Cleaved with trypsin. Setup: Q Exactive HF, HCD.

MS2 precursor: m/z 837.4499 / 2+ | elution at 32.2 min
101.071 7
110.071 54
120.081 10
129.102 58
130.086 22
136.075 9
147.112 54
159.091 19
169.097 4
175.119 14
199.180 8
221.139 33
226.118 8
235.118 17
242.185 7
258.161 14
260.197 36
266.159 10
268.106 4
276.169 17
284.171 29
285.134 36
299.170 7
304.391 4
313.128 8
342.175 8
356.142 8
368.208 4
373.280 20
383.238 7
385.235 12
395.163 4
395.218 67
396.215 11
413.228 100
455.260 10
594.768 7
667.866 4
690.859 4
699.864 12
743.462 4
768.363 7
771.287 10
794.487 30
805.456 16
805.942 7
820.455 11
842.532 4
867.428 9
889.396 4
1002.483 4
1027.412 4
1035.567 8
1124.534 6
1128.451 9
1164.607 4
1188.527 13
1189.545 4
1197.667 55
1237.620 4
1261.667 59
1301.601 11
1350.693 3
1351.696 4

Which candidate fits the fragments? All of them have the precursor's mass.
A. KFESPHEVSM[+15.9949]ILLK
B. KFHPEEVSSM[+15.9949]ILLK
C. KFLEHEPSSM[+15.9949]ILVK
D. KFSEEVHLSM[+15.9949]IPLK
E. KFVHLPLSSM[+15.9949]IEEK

Choice B, KFHPEEVSSM[+15.9949]ILLK. The number of matched b and y ions is 8 for A, 14 for B, 3 for C, 4 for D and 3 for E.

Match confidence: secure, 99%
Annotated peaks: 110.071 is Imm-H | 120.081 is Imm-F | 129.102 is y1-H2O | 130.086 is y1-NH3 | 147.112 is y1 | 235.118 is int(HP) | 242.185 is y2-H2O | 258.161 is b2-H2O | 260.197 is y2 | 276.169 is b2 | 285.134 is int(FH) | 356.142 is int(PEE) | 373.280 is y3 | 385.235 is a3 | 395.218 is b3-H2O | 413.228 is b3 | 594.768 is b10(2+) | 667.866 is y12-CH4SO(2+) | 690.859 is y12-H2O(2+) | 699.864 is y12(2+) | 743.462 is y7-CH4SO | 768.363 is b6 | 842.532 is y8-CH4SO | 867.428 is b7 | 1035.567 is y9 | 1124.534 is b10-CH4SO | 1164.607 is y10 | 1188.527 is b10 | 1197.667 is y11-CH4SO | 1237.620 is b11-CH4SO | 1261.667 is y11 | 1301.601 is b11 | 1350.693 is b12-CH4SO | 1351.696 is b12-CH4SO+i